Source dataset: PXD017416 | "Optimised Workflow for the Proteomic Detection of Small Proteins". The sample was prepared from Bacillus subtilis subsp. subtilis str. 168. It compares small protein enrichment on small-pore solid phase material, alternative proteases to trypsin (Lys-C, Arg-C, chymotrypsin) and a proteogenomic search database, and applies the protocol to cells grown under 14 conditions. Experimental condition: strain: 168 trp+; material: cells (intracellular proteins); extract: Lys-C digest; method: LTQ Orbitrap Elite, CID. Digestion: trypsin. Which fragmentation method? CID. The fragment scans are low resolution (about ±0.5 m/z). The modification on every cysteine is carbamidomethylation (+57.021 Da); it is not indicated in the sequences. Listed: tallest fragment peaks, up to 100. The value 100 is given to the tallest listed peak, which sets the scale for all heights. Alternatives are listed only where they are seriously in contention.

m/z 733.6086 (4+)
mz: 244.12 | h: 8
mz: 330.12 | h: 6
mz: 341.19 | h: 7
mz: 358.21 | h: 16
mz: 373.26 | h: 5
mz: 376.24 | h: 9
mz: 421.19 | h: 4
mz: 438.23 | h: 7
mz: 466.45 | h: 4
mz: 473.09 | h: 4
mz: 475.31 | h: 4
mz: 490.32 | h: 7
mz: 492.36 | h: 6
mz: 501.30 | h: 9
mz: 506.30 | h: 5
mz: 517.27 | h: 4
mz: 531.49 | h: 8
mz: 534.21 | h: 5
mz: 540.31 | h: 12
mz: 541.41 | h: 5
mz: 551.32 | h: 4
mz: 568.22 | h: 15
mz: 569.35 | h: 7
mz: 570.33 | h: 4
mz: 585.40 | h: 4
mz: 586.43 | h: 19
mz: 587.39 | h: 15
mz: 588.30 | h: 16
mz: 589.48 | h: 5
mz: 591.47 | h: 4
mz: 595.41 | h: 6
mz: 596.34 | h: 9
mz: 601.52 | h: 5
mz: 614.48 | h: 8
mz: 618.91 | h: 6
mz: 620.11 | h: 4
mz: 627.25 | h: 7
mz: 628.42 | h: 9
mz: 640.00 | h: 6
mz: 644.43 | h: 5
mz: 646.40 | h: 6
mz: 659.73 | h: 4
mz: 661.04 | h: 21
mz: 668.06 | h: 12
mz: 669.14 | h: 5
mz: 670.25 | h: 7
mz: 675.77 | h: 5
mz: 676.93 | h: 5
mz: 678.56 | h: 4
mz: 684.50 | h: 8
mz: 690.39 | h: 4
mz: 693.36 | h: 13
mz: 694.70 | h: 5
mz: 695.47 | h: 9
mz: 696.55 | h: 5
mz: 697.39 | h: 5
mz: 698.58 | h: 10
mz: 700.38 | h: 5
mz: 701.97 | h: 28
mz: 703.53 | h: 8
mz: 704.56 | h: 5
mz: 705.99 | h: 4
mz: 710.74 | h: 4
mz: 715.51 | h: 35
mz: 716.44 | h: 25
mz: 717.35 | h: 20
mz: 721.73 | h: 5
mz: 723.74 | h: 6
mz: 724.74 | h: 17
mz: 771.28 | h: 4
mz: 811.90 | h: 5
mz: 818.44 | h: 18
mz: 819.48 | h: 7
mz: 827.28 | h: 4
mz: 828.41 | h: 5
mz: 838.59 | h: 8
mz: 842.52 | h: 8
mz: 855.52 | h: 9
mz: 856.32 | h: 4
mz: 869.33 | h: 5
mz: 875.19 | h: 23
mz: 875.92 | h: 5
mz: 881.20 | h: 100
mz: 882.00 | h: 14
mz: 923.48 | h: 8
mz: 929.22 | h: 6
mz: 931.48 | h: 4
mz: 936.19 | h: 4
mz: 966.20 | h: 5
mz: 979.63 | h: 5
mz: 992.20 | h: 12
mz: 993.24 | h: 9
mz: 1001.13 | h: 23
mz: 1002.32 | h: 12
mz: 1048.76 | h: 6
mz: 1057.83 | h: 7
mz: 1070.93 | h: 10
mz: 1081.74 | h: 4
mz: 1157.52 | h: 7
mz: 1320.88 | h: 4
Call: YKPTSN(deam)GRRGMTTSDFAEITTDKPEK
Probability correct: 0.65
Lower-ranked matches: YKPTSNGR(cit)RGMTTSDFAEITTDKPEK (confidence 0.05); YKPTSNGRR(cit)GMTTSDFAEITTDKPEK (confidence 0.05); something else (confidence 0.25)
Same sequence; the site is what is uncertain.
Observed mass: 2930.405 Da
Peak annotations, assuming the first: [(373.26, "y3"), (490.32, "b4"), (501.30, "y4"), (531.49, "b9(2+)"), (818.44, "y7"), (819.48, "y7 13C"), (881.20, "y24(3+)"), (931.48, "y8"), (992.20, "b18-H2O(2+)"), (1001.13, "b18(2+)")]